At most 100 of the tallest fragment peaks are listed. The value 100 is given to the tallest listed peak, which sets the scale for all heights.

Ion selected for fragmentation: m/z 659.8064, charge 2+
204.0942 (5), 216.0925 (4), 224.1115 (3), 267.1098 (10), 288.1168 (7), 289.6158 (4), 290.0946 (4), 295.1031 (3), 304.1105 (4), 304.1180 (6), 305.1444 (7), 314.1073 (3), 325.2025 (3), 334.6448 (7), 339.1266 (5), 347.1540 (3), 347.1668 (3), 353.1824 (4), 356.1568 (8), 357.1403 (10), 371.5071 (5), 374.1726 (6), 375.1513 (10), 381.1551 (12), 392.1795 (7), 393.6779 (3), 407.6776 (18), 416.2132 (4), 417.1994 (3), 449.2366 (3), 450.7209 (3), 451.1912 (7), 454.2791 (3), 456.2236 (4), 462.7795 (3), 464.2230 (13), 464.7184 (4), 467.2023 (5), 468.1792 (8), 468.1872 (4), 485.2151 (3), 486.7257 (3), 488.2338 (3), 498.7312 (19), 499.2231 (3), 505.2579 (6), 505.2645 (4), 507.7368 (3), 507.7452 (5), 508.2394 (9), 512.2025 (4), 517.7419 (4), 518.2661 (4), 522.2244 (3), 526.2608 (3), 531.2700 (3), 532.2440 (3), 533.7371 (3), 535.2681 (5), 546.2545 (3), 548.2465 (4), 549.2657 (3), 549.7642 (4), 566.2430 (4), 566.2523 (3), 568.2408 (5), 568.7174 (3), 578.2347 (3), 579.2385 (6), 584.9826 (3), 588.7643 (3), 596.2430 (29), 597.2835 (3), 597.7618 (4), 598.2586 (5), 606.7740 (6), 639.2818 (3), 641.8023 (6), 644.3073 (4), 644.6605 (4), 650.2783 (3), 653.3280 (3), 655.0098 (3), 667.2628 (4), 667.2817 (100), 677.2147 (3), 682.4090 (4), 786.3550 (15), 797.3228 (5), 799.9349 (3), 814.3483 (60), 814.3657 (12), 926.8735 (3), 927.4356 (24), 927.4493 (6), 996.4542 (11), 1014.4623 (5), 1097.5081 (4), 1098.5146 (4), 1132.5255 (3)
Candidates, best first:
  [Acetyl]-SHNSQAFLSTNA | very strong, 99%
Mods: acetylation on the N-terminus | Chemical formula: C55H83N17O21 | Theoretical neutral mass: 1317.5949 Da | Error: +2.5 ppm | Explained intensity: 58% | Bond coverage: 9 of 11 | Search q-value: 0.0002 | Residues the ladder does not order: S1-H2, N11-A12
Marked peaks: 204.09 = y2; 267.11 = b2; 288.12 = y3-NH3; 305.14 = y3; 374.17 = y4-H2O; 375.15 = y4-NH3; 381.16 = b3; 392.18 = y4; 407.68 = b7++; 416.21 = internal LSTN; 464.22 = b8++; 467.20 = internal HNSQ; 468.19 = b4; 488.23 = y5-NH3; 498.73 = b9-H2O++; 499.22 = b9-NH3++; 505.26 = y5; 507.74 = b9++; 578.23 = b5-H2O; 596.24 = b5; 606.77 = b11-NH3++; 667.28 = b6; 786.36 = a7; 797.32 = b7-NH3; 814.35 = b7; 927.44 = b8; 996.45 = b9-H2O; 1014.46 = b9; 1097.51 = b10-H2O; 1098.51 = b10-H2O 13C

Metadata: Taxon: Mus musculus. Sample conditions: material: pancreas; extract: endogenous peptide extract. No protease digestion was performed before the peptides were measured. Acquisition was done on timsTOF HT.